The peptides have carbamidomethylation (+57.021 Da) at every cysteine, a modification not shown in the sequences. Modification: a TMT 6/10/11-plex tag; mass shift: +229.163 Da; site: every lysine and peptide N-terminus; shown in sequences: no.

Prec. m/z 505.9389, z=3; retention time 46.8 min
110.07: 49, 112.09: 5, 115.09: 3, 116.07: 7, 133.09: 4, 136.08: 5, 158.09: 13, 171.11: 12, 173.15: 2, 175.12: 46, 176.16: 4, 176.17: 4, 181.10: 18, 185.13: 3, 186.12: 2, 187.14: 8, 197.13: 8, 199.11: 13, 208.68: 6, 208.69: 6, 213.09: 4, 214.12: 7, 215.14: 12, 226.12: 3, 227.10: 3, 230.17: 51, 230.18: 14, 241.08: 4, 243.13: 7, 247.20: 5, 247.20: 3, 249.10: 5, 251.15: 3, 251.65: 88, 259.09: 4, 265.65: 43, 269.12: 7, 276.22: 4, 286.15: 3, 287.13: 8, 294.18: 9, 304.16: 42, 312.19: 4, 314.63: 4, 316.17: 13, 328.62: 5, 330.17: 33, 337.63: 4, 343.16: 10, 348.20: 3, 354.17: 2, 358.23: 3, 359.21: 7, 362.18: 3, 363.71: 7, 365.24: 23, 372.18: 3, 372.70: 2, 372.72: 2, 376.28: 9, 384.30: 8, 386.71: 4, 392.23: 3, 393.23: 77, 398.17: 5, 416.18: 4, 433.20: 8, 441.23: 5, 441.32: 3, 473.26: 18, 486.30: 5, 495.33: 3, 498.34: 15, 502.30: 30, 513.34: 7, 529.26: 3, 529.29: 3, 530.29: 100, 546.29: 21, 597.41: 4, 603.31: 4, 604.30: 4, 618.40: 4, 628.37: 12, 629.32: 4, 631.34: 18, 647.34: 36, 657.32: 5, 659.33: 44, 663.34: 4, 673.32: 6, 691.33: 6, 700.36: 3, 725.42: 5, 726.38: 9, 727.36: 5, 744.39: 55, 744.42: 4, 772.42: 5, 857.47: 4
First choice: YHELPTLEER [almost certain, 99%]
Share of listed intensity explained: 69%
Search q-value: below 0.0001
Protein's organism: Homo sapiens
Neutral mass: 1514.795 Da
Residues whose order the peaks leave open: none
Matched peaks: 175.12 (y1 +R) | 304.16 (y2 +E) | 433.20 (y3 +E) | 546.29 (y4 +L) | 647.34 (y5 +T) | 744.39 (y6 +P) | 372.70 (y6++) | 857.47 (y7 +L) | 393.23 (b1 +Y) | 530.29 (b2 +H) | 265.65 (b2++) | 659.33 (b3 +E) | 330.17 (b3++) | 772.42 (b4 +L) | 386.71 (b4++) | 158.09 (y1-NH3) | 286.15 (y2-H2O) | 287.13 (y2-NH3) | 416.18 (y3-NH3) | 529.26 (y4-NH3) | 629.32 (y5-H2O) | 726.38 (y6-H2O) | 727.36 (y6-NH3) | 365.24 (a1) | 502.30 (a2) | 631.34 (a3) | 744.42 (a4) | 171.11 (internal-PT-CO) | 181.10 (internal-PT-H2O) | 187.14 (internal-TL-CO) | 197.13 (internal-TL-H2O) | 199.11 (internal-PT) | 215.14 (internal-TL) | 241.08 (internal-EE-H2O) | 243.13 (internal-EL) | 259.09 (internal-EE) | 294.18 (internal-LPT-H2O) | 312.19 (internal-LPT) | 354.17 (internal-LEE-H2O) | 372.18 (internal-LEE) | 441.23 (internal-ELPT) | 110.07 (imm H) | 112.09 (imm R-NH3) | 136.08 (imm Y) | 230.17 (tag ion)

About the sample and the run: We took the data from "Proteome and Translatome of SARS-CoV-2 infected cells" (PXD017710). Origin (species): Homo sapiens. The sample: run type: fraction series; material: cells; fraction: 2. Peptides were produced with trypsin as the protease. MS2 spectra: HCD, acquired on Q Exactive HF.